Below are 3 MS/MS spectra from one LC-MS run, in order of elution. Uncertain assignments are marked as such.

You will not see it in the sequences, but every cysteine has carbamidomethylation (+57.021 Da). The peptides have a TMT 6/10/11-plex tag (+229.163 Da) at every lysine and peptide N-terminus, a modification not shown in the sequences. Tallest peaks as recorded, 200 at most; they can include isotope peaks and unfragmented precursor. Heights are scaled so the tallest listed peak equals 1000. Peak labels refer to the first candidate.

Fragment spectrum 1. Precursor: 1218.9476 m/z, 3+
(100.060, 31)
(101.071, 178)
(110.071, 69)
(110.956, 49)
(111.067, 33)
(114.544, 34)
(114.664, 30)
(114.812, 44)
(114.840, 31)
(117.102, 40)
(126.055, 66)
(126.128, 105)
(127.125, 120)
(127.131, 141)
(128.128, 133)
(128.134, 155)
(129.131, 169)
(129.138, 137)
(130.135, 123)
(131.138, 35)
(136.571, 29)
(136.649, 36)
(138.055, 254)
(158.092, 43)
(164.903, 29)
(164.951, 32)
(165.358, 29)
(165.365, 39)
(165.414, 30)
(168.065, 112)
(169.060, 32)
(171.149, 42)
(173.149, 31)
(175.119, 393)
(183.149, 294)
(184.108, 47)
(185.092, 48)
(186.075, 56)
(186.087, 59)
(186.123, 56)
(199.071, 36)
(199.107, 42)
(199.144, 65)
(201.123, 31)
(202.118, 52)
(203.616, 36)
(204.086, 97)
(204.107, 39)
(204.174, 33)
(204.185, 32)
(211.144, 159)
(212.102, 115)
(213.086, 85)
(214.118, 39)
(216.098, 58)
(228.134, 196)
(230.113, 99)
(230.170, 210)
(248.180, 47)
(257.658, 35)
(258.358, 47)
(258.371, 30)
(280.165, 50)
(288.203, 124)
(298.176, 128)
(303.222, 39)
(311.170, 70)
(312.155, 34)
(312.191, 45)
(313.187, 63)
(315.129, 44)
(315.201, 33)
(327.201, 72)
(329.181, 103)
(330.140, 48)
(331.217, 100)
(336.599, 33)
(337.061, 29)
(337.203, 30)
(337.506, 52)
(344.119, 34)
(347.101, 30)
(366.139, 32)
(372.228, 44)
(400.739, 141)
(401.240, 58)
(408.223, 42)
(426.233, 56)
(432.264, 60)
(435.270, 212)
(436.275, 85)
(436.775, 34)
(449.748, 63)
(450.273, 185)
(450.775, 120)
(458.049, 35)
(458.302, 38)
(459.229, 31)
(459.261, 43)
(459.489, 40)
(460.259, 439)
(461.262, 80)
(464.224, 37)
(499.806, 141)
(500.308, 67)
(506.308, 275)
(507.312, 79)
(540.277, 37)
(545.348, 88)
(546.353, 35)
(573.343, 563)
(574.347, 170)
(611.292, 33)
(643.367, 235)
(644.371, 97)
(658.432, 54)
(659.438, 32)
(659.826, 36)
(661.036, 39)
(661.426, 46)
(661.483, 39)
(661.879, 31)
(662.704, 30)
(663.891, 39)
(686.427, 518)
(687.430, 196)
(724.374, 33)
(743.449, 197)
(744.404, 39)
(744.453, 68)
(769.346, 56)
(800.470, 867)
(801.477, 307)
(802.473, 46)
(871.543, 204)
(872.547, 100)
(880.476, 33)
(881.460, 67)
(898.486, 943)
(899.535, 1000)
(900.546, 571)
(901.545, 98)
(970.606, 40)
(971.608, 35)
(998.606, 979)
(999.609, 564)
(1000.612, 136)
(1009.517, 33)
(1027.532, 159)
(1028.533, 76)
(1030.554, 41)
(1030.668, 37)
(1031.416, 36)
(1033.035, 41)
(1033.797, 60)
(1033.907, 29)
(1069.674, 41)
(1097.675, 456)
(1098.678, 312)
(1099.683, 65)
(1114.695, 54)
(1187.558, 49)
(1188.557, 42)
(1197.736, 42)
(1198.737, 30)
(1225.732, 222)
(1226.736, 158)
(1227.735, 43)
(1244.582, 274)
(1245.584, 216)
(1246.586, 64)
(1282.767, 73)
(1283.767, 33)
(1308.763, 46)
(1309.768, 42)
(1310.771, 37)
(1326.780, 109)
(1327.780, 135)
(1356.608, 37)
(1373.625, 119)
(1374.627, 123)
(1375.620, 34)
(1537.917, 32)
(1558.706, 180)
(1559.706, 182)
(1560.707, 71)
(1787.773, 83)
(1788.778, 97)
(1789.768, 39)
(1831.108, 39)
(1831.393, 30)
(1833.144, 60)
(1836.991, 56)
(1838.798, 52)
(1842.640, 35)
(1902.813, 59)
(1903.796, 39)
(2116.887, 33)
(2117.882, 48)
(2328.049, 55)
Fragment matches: y1 +R = 175.119, y2 +L = 288.203, y3 +F = 435.270, y4 +A = 506.308, y5 +H = 643.367, y8 +PGT = 898.486, y8 2+ = 449.748, y9 +E = 1027.532, y10 +C = 1187.558, y11 +G = 1244.582, y12 +E = 1373.625, y14 +GQ = 1558.706, y17 +GGD = 1787.773, y18 +N(deam) = 1902.813, y20 +SQ = 2117.882, b1 +T = 331.217, b2 +E = 460.259, b3 +I = 573.343, b4 +I = 686.427, b5 +G = 743.449, b6 +G = 800.470, b7 +V = 899.535, b8 +V = 998.606, b9 +V = 1097.675, b10 +Q = 1225.732, b11 +T = 1326.780, y1-NH3 = 158.092, y8-H2O = 880.476, y8-NH3 = 881.460, y9-H2O = 1009.517, y12-NH3 = 1356.608, b11-H2O = 1308.763, a1 = 303.222, a2 = 432.264, a3 = 545.348, a4 = 658.432, a7 = 871.543, a8 = 970.606, a9 = 1069.674, a10 = 1197.736, int(VV-CO) = 171.149, int(PI-CO) = 183.149, int(GQ) = 186.087, int(TP) = 199.107, int(VV) = 199.144, int(IS) = 201.123, int(QT-CO) = 202.118, int(PI) = 211.144, int(QT-H2O) = 212.102, int(GGV) = 214.118, int(SQ) = 216.098, int(VQ) = 228.134, int(QT) = 230.113, int(PIS-H2O) = 280.165, int(PIS) = 298.176, int(VQT-H2O) = 311.170, int(TPI) = 312.191, int(GGVV) = 313.187, int(GQE) = 315.129, int(VVQ) = 327.201, int(VQT) = 329.181, int(EGC) = 347.101, int(VQTP) = 426.233, int(PGTHA) = 464.224, int(PGTHAF) = 611.292, imm(Q) = 101.071, imm(H) = 110.071, cleaved tag = 230.170, reporter = 126.128, reporter = 127.125, reporter = 127.131, reporter = 128.128, reporter = 128.134, reporter = 129.131, reporter = 129.138, reporter = 130.135, reporter = 131.138, y3 isotope = 436.275, b2 isotope = 461.262, y4 isotope = 507.312, a3 isotope = 546.353, b3 isotope = 574.347, y5 isotope = 644.371, a4 isotope = 659.438, b4 isotope = 687.430, b5 isotope = 744.453, b6 isotope = 801.477, a7 isotope = 872.547, b7 isotope = 900.546, b7 2nd isotope = 901.545, a8 isotope = 971.608, b8 isotope = 999.609, b8 2nd isotope = 1000.612, y9 isotope = 1028.533, b9 isotope = 1098.678, b9 2nd isotope = 1099.683, y10 isotope = 1188.557, a10 isotope = 1198.737, b10 isotope = 1226.736, b10 2nd isotope = 1227.735, y11 isotope = 1245.584, y11 2nd isotope = 1246.586, b11-H2O isotope = 1309.768, b11-H2O 2nd isotope = 1310.771, b11 isotope = 1327.780, y12 isotope = 1374.627, y12 2nd isotope = 1375.620, y14 isotope = 1559.706, y14 2nd isotope = 1560.707, y17 isotope = 1788.778, y17 2nd isotope = 1789.768
Proposed peptide: TEIIGGVVVQTPISQN(deam)GGDGQEGCEPGTHAFLR isolated at M+1 [50%]; or TEIIGGVVVQTPISQNGGDGQEGCEPGTHAFLR isolated at M+2 [40%]
Either deamidation, or the instrument picked a heavier isotope.

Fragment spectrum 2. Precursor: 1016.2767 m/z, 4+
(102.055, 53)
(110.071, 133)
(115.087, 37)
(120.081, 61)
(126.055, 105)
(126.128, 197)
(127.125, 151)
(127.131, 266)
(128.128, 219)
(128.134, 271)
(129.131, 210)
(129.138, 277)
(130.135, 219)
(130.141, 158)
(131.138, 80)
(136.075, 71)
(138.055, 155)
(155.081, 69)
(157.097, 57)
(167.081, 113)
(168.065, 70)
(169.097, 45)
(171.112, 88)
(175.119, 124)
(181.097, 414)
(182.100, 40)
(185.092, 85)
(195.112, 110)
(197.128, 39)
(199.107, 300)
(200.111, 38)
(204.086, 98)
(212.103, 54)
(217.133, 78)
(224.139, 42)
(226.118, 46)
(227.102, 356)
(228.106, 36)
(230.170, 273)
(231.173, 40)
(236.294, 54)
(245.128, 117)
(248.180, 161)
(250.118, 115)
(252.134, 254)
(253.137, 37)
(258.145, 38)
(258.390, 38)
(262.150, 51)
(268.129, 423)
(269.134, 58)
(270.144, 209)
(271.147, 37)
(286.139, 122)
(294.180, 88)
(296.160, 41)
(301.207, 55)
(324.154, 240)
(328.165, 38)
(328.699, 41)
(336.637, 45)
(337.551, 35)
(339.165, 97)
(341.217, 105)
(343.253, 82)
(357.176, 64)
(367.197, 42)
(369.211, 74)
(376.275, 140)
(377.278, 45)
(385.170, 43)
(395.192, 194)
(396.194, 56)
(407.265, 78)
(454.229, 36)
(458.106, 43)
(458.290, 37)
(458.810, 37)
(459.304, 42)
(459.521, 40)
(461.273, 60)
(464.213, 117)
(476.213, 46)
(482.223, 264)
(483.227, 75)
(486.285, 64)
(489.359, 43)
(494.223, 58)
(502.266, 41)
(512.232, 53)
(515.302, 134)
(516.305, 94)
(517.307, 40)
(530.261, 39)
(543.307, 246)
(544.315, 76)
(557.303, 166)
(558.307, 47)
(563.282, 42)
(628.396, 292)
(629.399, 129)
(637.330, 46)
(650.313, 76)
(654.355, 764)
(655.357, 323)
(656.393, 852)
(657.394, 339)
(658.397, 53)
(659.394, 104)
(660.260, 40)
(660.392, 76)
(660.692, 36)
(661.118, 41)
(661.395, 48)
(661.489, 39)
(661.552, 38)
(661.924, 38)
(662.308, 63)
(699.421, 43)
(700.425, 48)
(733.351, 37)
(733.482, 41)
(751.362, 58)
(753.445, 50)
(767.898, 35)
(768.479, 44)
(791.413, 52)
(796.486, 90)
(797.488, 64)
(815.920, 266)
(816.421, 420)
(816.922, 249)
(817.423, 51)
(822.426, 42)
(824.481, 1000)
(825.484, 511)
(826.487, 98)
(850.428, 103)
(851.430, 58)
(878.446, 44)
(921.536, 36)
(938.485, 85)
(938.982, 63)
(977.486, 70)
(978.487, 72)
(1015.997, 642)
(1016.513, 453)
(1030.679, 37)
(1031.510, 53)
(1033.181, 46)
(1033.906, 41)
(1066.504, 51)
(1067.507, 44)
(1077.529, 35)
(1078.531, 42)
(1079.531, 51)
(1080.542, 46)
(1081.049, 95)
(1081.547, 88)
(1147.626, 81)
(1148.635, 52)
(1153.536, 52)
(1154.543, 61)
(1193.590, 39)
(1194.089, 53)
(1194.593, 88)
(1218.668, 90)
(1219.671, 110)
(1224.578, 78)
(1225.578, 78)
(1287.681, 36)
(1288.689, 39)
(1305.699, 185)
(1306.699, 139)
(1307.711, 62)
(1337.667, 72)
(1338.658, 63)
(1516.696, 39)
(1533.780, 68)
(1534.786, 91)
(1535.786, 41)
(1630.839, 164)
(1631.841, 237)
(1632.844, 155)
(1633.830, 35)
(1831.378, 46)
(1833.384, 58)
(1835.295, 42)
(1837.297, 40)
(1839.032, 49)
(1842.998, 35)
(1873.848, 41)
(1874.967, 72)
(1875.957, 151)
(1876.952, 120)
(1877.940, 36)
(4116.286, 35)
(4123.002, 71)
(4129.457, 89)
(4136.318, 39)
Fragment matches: y1 +R = 175.119, y2 +S = 262.150, y5 +PPT = 557.303, y6 +P = 654.355, y7 +H = 791.413, y8 +S = 878.446, y10 +GM = 1066.504, y11 +S = 1153.536, y12 +A = 1224.578, y13 +L = 1337.667, y15 +PV = 1533.780, y16 +P = 1630.839, y16 2+ = 815.920, y18 +PF = 1874.967, y23 2+ = 1193.590, b1 +A = 301.207, b3 +GQ = 486.285, b4 +G = 543.307, b5 +I = 656.393, b6 +P = 753.445, b7 +A = 824.481, b8 +P = 921.536, b10 +PE = 1147.626, b11 +A = 1218.668, b12 +S = 1305.699, y6-NH3 = 637.330, b12-H2O = 1287.681, a3 = 458.290, a5 = 628.396, a7 = 796.486, int(PTA-H2O) = 252.134, int(SPT-H2O) = 268.129, int(PTA) = 270.144, int(SPT) = 286.139, int(PPV) = 294.180, int(PPT) = 296.160, int(PPE) = 324.154, int(ASPT) = 357.176, int(PTAV) = 369.211, int(PEAS) = 385.170, int(APPE) = 395.192, int(PPVL) = 407.265, int(PPEAS) = 482.223, int(PEPST) = 512.232, int(PSTPF) = 530.261, int(PAPPEA) = 563.282, imm(E) = 102.055, imm(H) = 110.071, imm(F) = 120.081, cleaved tag = 230.170, reporter = 126.128, reporter = 127.125, reporter = 127.131, reporter = 128.128, reporter = 128.134, reporter = 129.131, reporter = 129.138, reporter = 130.135, reporter = 130.141, reporter = 131.138, cleaved tag isotope = 231.173, int(PTA-H2O) isotope = 253.137, int(SPT-H2O) isotope = 269.134, int(PTA) isotope = 271.147, int(APPE) isotope = 396.194, int(PPEAS) isotope = 483.227, b4 isotope = 544.315, y5 isotope = 558.307, a5 isotope = 629.399, y6 isotope = 655.357, b5 isotope = 657.394, b5 2nd isotope = 658.397, a7 isotope = 797.488, y16 2+ isotope = 816.421, y16 2+ 2nd isotope = 816.922, y16 2+ 3rd isotope = 817.423, b7 isotope = 825.484, b7 2nd isotope = 826.487, y10 isotope = 1067.507, b10 isotope = 1148.635, y11 isotope = 1154.543, y23 2+ isotope = 1194.089, y23 2+ 2nd isotope = 1194.593, b11 isotope = 1219.671, y12 isotope = 1225.578, b12-H2O isotope = 1288.689, b12 isotope = 1306.699, b12 2nd isotope = 1307.711, y15 isotope = 1534.786, y15 2nd isotope = 1535.786, y16 isotope = 1631.841, y16 2nd isotope = 1632.844, y18 isotope = 1875.957, y18 2nd isotope = 1876.952, y18 3rd isotope = 1877.940
Proposed peptide: AGQGIPAPPEASPTAVPEPSTPFPPVLASGMSHPPPTSR isolated at M+3 [99%]
Modified residues: only the fixed ones
Cleavages seen: 24 of 38
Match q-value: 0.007
Order not fixed by the main ion series: G2-Q3, P9-E10, P13-V16, P17-T21, P22-F23, P25-V26, G30-M31, P35-T37

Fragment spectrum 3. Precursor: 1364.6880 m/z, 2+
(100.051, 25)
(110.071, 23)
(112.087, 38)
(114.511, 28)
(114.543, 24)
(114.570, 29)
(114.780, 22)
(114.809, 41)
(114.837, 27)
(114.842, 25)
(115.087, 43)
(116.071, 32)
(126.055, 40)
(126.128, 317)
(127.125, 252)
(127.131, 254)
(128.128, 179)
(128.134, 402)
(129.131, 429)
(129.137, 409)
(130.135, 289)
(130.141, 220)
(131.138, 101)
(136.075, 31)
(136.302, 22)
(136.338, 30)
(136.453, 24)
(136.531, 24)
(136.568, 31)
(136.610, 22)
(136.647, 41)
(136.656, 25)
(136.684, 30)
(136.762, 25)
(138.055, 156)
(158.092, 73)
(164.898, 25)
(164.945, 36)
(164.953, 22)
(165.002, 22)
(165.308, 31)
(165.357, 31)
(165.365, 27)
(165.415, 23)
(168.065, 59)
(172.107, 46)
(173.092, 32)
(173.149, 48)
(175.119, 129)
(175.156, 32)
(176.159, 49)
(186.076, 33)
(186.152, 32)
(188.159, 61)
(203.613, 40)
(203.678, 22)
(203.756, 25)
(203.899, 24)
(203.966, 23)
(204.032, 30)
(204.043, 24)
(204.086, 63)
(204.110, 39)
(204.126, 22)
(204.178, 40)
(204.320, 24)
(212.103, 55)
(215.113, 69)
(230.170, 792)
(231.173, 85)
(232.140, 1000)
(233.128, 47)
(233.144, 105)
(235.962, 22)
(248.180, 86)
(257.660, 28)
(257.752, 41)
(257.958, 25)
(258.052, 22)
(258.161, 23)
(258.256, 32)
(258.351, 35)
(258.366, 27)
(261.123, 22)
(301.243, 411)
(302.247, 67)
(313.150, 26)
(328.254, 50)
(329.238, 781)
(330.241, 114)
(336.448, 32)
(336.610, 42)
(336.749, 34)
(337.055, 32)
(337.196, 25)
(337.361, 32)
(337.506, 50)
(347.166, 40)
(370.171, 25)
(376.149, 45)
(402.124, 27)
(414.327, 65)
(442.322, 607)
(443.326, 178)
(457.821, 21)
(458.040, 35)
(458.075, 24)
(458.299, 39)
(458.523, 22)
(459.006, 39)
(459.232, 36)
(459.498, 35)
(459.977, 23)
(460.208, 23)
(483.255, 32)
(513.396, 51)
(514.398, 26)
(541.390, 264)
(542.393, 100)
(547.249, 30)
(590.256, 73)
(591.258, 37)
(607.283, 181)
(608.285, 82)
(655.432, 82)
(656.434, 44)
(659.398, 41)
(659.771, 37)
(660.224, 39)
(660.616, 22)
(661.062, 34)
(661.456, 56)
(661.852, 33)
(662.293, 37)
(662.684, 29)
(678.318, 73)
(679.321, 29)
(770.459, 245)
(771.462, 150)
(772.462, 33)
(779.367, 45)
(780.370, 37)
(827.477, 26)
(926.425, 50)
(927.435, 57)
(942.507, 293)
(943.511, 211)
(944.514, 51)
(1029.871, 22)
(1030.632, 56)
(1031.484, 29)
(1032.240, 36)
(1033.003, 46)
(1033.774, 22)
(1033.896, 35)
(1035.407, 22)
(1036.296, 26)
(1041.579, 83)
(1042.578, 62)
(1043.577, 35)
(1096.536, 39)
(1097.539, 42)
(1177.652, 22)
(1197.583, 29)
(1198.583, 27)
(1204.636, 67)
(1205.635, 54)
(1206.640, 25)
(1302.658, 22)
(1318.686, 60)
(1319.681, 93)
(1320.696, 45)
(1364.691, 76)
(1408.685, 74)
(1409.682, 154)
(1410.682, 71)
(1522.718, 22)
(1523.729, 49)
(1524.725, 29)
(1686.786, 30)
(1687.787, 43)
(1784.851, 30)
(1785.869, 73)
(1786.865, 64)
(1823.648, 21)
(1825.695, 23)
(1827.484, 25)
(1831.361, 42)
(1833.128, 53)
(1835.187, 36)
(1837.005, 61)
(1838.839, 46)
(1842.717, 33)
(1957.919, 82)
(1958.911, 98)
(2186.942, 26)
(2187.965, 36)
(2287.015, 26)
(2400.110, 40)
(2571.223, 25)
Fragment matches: y1 +R = 175.119, y2 +G = 232.140, y3 +D = 347.166, y5 +PY = 607.283, y6 +A = 678.318, y7 +T = 779.367, y10 +GIF = 1096.536, y11 +T = 1197.583, y13 +PN = 1408.685, y14 +N = 1522.718, y16 +VY = 1784.851, b1 +V = 329.238, b2 +L = 442.322, b3 +V = 541.390, b4 +N = 655.432, b5 +D = 770.459, b6 +G = 827.477, b7 +D = 942.507, b8 +V = 1041.579, b9 +Y = 1204.636, b10 +N = 1318.686, y1-NH3 = 158.092, y2-NH3 = 215.113, y5-NH3 = 590.256, a1 = 301.243, a2 = 414.327, a3 = 513.396, int(TA) = 173.092, int(NP) = 212.103, int(PY-CO) = 233.128, int(PY) = 261.123, int(PNT) = 313.150, int(PNTG) = 370.171, int(PYD) = 376.149, int(NDGD) = 402.124, int(PNTGI) = 483.255, imm(R-NH3) = 112.087, imm(Y) = 136.075, cleaved tag = 230.170, reporter = 126.128, reporter = 127.125, reporter = 127.131, reporter = 128.128, reporter = 128.134, reporter = 129.131, reporter = 129.137, reporter = 130.135, reporter = 130.141, reporter = 131.138, cleaved tag isotope = 231.173, y2 isotope = 233.144, a1 isotope = 302.247, b1 isotope = 330.241, b2 isotope = 443.326, a3 isotope = 514.398, b3 isotope = 542.393, y5-NH3 isotope = 591.258, y5 isotope = 608.285, b4 isotope = 656.434, y6 isotope = 679.321, b5 isotope = 771.462, b5 2nd isotope = 772.462, y7 isotope = 780.370, b7 isotope = 943.511, b7 2nd isotope = 944.514, b8 isotope = 1042.578, b8 2nd isotope = 1043.577, y10 isotope = 1097.539, y11 isotope = 1198.583, b9 isotope = 1205.635, b9 2nd isotope = 1206.640, b10 isotope = 1319.681, b10 2nd isotope = 1320.696, y13 isotope = 1409.682, y13 2nd isotope = 1410.682, y14 isotope = 1523.729, y14 2nd isotope = 1524.725, y16 isotope = 1785.869, y16 2nd isotope = 1786.865
Proposed peptide: VLVNDGDVYNPNTGIFTAPYDGR isolated at M+2 [75%]; or VLVNDGDVYNPN(deam)TGIFTAPYDGR isolated at M+1 [15%]
Either deamidation, or the instrument picked a heavier isotope.

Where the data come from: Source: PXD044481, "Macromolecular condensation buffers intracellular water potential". organism=Mus musculus. The sample: material: primary lung fibroblasts; tmt channels: control, hypoosmotic, hyperosmotic, low temperature, high temperature (duplicates) mixed in one run. The enzyme used for digestion was trypsin. Peptides were fragmented with HCD and the spectra were recorded on Q Exactive.